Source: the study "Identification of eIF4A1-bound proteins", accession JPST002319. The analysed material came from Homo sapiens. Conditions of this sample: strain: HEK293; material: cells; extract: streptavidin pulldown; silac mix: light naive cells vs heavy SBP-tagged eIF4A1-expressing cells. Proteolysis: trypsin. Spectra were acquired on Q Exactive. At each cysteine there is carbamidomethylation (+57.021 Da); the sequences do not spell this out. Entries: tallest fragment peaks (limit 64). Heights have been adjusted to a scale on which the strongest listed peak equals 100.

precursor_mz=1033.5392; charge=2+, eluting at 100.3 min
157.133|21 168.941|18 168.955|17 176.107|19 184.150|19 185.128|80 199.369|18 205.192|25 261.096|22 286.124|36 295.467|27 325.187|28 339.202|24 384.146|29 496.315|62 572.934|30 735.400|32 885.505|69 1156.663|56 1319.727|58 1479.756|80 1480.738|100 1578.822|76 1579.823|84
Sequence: ALMTAVCYSAIIFETPLR(+10.01) (high)
Chemical formula: C87[13C]6H150N18[15N]4O26S2
Precursor error: +1.1 ppm
Intensity explained: 57%
Protein's organism: Homo sapiens
Order not shown by the fragments: A1-L2, M3-A5, S9-I11, I12-E14, T15-R18
Labelled peaks: a2 at 157.133, b2 at 185.128, y4 at 496.315, y7 at 885.505, y10 at 1156.663, y11 at 1319.727, y12 at 1479.756, y13 at 1578.822, y13 M+1 at 1579.823